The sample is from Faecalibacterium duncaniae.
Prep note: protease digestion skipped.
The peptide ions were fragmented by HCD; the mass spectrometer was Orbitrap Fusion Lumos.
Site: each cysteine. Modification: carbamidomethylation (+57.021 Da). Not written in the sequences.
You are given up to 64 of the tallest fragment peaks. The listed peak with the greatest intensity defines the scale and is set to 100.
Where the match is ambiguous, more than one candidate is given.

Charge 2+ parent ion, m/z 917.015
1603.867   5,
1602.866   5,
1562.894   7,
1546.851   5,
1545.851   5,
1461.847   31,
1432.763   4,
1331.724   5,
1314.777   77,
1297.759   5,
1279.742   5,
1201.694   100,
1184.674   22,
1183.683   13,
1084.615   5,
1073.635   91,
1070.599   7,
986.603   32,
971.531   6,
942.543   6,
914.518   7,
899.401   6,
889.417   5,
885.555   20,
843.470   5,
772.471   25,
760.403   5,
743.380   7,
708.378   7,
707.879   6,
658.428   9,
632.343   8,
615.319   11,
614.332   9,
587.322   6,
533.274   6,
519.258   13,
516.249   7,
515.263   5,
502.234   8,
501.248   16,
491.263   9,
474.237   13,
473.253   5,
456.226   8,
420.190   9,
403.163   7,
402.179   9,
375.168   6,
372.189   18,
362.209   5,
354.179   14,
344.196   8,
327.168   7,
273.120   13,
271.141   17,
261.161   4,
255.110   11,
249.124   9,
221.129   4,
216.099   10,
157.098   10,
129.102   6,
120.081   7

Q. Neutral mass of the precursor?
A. In daltons, 1832.015, from (m/z − 1.00728) × 2.

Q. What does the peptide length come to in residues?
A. The peptide has 17 residues.

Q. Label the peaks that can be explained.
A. y(6) = 658.428; y(7) +N = 772.471; y(8) +I = 885.555; y(9) +T = 986.603; y(10) +S = 1073.635; y(11) +Q = 1201.694; y(12) +L = 1314.777; y(13) +F = 1461.847; y(14) +T = 1562.894; b(2) +VG = 157.098; b(3) +N = 271.141; b(4) +T = 372.189; b(5) +F = 519.258; b(6) +L = 632.343; b(7) +Q = 760.403; b(12) = 1331.724; b(13) +T = 1432.763; b(14) +I = 1545.851; b(15) +G = 1602.866; y(11)-H2O = 1183.683; y(11)-NH3 = 1184.674; y(12)-NH3 = 1297.759; b(4)-H2O = 354.179; b(5)-H2O = 501.248; b(5)-NH3 = 502.234; b(6)-H2O = 614.332; b(6)-NH3 = 615.319; b(7)-NH3 = 743.380; b(13)-H2O++ = 707.879; a(2) = 129.102; a(4) = 344.196; a(5) = 491.263; int. NT = 216.099; int. TF-CO = 221.129; int. TF = 249.124; int. GNT-H2O = 255.110; int. FL = 261.161; int. GNT = 273.120; int. TFL = 362.209; int. GNTF = 420.190; immonium F = 120.081; b(13)-H2O++ 13C = 708.378; b(14) 13C = 1546.851; b(15) 13C = 1603.867

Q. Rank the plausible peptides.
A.
  VGNTFLQSTINRTIGVL, 0.99